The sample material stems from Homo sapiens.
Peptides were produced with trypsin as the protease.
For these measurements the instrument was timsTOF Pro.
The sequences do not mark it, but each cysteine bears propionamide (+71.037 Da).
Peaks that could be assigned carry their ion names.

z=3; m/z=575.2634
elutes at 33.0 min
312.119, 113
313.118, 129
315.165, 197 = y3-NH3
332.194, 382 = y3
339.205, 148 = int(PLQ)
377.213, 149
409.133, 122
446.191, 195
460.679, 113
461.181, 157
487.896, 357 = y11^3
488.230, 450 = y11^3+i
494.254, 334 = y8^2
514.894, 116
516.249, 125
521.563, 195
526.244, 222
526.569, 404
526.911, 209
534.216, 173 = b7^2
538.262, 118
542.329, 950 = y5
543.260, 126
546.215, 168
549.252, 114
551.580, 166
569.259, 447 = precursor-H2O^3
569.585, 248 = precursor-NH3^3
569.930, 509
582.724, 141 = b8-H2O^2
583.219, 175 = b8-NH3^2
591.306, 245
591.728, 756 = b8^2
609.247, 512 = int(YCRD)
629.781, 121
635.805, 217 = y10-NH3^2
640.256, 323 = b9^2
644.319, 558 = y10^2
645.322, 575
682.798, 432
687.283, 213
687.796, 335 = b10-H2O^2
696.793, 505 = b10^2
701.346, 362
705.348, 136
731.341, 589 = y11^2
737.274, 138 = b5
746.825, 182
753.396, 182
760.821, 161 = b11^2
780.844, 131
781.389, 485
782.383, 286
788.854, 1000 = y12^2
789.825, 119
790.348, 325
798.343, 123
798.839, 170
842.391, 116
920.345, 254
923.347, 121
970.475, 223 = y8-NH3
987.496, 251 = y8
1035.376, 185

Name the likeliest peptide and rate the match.
FDCHYCRDPLQGK (very strong)